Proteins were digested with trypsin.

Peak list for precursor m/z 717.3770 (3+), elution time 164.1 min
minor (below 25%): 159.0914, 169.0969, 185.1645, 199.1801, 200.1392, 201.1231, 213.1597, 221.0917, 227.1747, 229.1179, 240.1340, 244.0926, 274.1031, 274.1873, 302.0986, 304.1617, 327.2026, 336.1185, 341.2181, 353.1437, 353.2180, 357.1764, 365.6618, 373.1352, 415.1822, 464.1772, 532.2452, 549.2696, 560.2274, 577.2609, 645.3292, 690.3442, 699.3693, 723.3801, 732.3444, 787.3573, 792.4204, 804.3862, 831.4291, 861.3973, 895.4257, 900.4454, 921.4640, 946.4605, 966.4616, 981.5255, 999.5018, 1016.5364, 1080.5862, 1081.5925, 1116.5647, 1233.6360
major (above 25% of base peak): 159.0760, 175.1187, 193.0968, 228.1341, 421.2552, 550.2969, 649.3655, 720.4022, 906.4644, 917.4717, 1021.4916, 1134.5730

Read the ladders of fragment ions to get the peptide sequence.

Since the precursor at m/z 717.3770 has charge 3+, its neutral mass is 2149.109 Da.

y series, C-terminal end first, starting from the mass of water plus a proton (19.018):
y1 175.1187: +156.1009 = R
y2 274.1873: +99.0686 = V
y3 421.2552: +147.0679 = F
y4 550.2969: +129.0417 = E
y5 649.3655: +99.0686 = V
y6 720.4022: +71.0367 = A
y7 906.4644: +186.0622 = E(+57.02)
y8 1021.4916: +115.0272 = D
y9 1134.5730: +113.0814 = L/I
y10 1233.6360: +99.0630 = V
End of the y ladder to MH+: 916.48 = an unassigned stretch

b ladder, read from the N-terminal end, beginning with a proton (1.007):
b2 221.0917: +220.0844 = a gap consistent with G + Y
b3 336.1185: +115.0268 = D
b4 464.1772: +128.0587 = Q
b5 577.2609: +113.0837 = L/I
b6 690.3442: +113.0833 = L/I
b7 804.3862: +114.0420 = N
b8 917.4717: +113.0855 = L/I
b9 1016.5364: +99.0647 = V

That gives [gap 220.0844]DQLLNLVLDE[+57.0215]AVEFVR; these steps do not settle the rest. Leu and Ile weigh the same, so both are written L.

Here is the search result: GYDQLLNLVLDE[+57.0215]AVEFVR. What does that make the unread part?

The gap of 220.0844 is GY, calculated 220.085.
Total: 2149.106 Da calculated, 2149.109 Da from the precursor.

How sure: fairly high, 90%
Peak assignments: 175.1187: y1 | 185.1645: int(LV-CO) | 193.0968: a2 | 199.1801: int(LL-CO) | 200.1392: int(LN-CO) | 201.1231: int(LD-CO) | 213.1597: int(LV) | 221.0917: b2 | 227.1747: int(LL) | 228.1341: int(LN) | 229.1179: int(LD) | 244.0926: int(DQ) | 274.1031: int(DE[+57.0215]-CO) | 274.1873: y2 | 302.0986: int(DE[+57.0215]) | 327.2026: int(NLV) | 336.1185: b3 | 341.2181: int(LLN) | 357.1764: int(DQL) | 373.1352: int(DE[+57.0215]A) | 415.1822: int(LDE[+57.0215]) | 421.2552: y3 | 464.1772: b4 | 549.2696: a5 | 550.2969: y4 | 577.2609: b5 | 649.3655: y5 | 690.3442: b6 | 720.4022: y6 | 787.3573: b7-NH3 | 804.3862: b7 | 900.4454: b8-NH3 | 906.4644: y7 | 917.4717: b8 | 1016.5364: b9 | 1021.4916: y8 | 1116.5647: y9-H2O | 1134.5730: y9 | 1233.6360: y10